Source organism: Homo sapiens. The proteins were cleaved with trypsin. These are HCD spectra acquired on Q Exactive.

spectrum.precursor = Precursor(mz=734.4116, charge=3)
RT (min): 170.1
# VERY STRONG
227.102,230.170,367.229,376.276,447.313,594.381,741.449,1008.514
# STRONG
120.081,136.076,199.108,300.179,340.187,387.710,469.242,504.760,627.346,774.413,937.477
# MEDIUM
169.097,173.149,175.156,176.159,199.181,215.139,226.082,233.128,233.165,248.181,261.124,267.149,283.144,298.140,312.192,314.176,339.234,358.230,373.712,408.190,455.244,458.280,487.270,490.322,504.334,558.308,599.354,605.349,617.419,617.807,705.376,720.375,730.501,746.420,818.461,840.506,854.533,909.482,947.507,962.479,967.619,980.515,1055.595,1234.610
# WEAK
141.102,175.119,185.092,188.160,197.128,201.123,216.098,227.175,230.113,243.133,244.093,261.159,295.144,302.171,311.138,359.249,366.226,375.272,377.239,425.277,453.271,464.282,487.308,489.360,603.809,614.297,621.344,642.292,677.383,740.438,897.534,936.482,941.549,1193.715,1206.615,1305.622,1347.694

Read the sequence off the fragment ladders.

The precursor m/z of 734.4116 at charge 3+ translates to a neutral mass of 2200.213 Da.

From the C-terminus, the y series, with water plus one proton (19.018) as its origin:
y1 376.276: +357.258 = K(+229.16)
y2 447.313: +71.037 = A
y3 594.381: +147.068 = F
y4 741.449: +147.068 = F
y5 854.533: +113.084 = L/I
y6 967.619: +113.086 = L/I
y8 1193.715: +226.096 = a gap that could be E + P
End of the y ladder to MH+: 1007.51 = a gap, not read here

Starting from a proton (1.007), the b series reads from the N-terminus:
b1 367.229: +366.222 = H with the terminal +229.16
b2 464.282: +97.053 = P
b3 627.346: +163.064 = Y
b4 774.413: +147.067 = F
b5 937.477: +163.064 = Y
b6 1008.514: +71.037 = A
b8 1234.610: +226.096 = a gap that could be E + P
b9 1347.694: +113.084 = L/I

Partial sequence: [+229.1629]-HPYFYA{226.096}LLFFAK[+229.1629]. L = Leu or Ile.

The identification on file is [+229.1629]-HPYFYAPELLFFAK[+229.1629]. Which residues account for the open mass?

The gap of 226.096 is PE, calculated 226.095.
Total: 2200.213 Da calculated, 2200.213 Da from the precursor.

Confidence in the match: confident
Peak labels:
120.081	F immonium
136.076	Y immonium
141.102	AP-CO internal
169.097	AP internal
199.108	PE-CO internal
199.181	LL-CO internal
215.139	EL-CO internal
227.102	PE internal
227.175	LL internal
230.170	whole tag
233.128	PY-CO internal
233.165	LF-CO internal
243.133	EL internal
261.124	PY internal
261.159	LF internal
267.149	FF-CO internal
283.144	YF-CO internal
295.144	FF internal
298.140	APE internal
311.138	YF internal
314.176	b3^2+
339.234	a1
340.187	PEL internal
359.249	y1-NH3
367.229	b1
376.276	y1
387.710	b4^2+
408.190	PYF internal
447.313	y2
453.271	PELL internal
464.282	b2
469.242	b5^2+
504.760	b6^2+
594.381	y3
599.354	a3
617.807	b8^2+
627.346	b3
642.292	PYFYA internal
741.449	y4
746.420	a4
774.413	b4
854.533	y5
909.482	y13-NH3^2+
937.477	b5
967.619	y6
980.515	a6
1008.514	b6
1193.715	y8
1206.615	a8
1234.610	b8
1347.694	b9